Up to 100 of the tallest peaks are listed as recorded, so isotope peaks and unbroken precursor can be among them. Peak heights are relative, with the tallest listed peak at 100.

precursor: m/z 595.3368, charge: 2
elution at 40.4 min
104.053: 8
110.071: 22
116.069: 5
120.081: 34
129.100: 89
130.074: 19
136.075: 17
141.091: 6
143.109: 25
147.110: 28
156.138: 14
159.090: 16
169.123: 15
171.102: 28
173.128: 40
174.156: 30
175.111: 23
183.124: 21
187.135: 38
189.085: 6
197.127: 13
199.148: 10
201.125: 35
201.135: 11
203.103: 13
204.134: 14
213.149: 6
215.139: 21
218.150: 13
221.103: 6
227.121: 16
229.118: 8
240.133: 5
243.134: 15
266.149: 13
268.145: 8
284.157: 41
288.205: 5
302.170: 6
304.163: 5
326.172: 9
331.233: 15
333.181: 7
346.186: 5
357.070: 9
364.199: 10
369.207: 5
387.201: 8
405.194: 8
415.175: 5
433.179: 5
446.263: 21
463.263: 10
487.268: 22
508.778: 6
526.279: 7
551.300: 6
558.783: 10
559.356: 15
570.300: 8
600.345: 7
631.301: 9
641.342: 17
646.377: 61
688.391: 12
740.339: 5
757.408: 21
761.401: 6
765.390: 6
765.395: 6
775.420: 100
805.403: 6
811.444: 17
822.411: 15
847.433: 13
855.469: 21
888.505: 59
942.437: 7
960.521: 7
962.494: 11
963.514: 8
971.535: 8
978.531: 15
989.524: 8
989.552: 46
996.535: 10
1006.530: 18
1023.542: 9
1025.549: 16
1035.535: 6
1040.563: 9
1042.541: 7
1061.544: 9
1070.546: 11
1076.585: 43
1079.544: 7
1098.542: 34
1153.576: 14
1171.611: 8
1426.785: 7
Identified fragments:
* 147.110 = y1
* 173.128 = a2
* 201.125 = b2
* 218.150 = y2
* 284.157 = b3-H2O
* 302.170 = b3
* 331.233 = y3
* 446.263 = y4
* 646.377 = y6
* 757.408 = y7-H2O
* 775.420 = y7
* 888.505 = y8
* 971.535 = y9-H2O
* 989.552 = y9
* 1025.549 = b10-H2O
* 1076.585 = y10
Likeliest peptide: LSTLESLDLAK, high
PTMs: none | Monoisotopic mass: 1188.6602 Da | Share of listed intensity explained: 34% | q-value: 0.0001

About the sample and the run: Proteins were proteolysed with trypsin.